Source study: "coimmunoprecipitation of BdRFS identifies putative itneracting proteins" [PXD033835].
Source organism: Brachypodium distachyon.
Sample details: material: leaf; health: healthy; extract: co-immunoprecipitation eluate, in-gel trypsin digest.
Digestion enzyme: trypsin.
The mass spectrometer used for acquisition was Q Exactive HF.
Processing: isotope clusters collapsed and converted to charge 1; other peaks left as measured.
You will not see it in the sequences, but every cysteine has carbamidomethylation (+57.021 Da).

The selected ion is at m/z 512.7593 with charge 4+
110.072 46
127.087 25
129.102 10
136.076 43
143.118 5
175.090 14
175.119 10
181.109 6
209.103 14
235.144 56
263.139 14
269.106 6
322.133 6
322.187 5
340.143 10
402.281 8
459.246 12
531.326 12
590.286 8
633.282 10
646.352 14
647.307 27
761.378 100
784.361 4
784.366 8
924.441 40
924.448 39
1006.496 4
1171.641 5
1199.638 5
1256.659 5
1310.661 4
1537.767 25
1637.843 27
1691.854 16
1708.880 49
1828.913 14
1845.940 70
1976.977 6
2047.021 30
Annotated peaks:
m/z 175.119: y1
m/z 322.187: y2
m/z 459.246: y3
m/z 590.286: y4
m/z 647.307: y5
m/z 784.366: y6
m/z 1310.661: y10
m/z 1637.843: y13
m/z 1708.880: y14
m/z 1845.940: y15
m/z 1976.977: y16
m/z 340.143: b3
m/z 761.378: y12-NH3 2+
m/z 1691.854: y14-NH3
m/z 1828.913: y15-NH3
m/z 322.133: b3-H2O
m/z 175.090: a2
m/z 181.109: HA-CO internal
m/z 209.103: HA internal
m/z 269.106: MH internal
m/z 110.072: immonium H
Best match: AMHAVIDRQKNHGMHFR
Match confidence: very high
Matched intensity: 56% | Bond coverage: 11 of 16 | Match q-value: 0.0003 | Precursor neutral mass: 2047.008 Da | Residues whose order the peaks leave open: V5-D7, R8-N11